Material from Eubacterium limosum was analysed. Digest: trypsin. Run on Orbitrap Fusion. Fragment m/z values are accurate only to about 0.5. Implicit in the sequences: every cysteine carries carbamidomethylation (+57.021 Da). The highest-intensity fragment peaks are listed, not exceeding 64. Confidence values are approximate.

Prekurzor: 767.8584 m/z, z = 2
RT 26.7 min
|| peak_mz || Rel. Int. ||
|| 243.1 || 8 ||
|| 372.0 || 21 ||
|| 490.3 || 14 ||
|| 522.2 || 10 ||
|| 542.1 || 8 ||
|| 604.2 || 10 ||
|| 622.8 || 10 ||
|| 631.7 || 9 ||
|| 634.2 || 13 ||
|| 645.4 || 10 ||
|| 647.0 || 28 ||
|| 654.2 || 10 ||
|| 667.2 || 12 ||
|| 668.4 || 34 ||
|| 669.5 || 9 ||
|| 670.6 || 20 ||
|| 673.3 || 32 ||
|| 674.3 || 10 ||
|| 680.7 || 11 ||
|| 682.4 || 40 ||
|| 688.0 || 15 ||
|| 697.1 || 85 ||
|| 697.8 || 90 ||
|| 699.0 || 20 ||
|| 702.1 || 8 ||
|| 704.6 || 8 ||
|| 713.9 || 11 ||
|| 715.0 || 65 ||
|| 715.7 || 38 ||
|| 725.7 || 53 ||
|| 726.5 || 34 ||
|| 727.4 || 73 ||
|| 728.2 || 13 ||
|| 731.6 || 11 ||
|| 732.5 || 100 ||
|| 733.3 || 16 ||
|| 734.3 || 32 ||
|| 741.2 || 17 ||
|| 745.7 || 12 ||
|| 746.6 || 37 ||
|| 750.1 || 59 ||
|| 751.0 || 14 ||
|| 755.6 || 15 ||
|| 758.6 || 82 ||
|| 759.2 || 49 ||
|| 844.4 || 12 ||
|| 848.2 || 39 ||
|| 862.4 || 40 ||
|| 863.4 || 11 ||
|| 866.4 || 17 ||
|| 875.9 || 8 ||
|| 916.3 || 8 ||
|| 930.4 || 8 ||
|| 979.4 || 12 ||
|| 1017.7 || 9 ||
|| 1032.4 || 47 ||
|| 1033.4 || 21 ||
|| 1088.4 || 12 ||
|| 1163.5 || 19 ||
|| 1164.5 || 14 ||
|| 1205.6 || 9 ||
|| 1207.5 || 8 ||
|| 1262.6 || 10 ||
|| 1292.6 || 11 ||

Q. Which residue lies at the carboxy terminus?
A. That is arginine (R).

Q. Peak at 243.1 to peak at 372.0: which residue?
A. gap=128.9; residue=glutamate (E); residue mass=129.0

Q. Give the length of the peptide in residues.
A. 13 residues in total.

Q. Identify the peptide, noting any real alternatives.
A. LEEMGIQDEDTVR
Confidence in the match: 0.99

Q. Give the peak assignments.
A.
243.1	b2
372.0	b3
490.3	y4
542.1	b5-H2O
647.0	y11++
673.3	b6
674.3	b6 iso1
734.3	y6
758.6	prec-H2O++
862.4	y7
863.4	y7 iso1
916.3	b8
1032.4	y9
1033.4	y9 iso1
1163.5	y10
1164.5	y10 iso1
1292.6	y11

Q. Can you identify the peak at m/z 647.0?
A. m/z 647.0 is y11++: the last 11 residues (EMGIQDEDTVR), charge 2+.

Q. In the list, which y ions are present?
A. y4, y6, y7, y9, y10 and y11.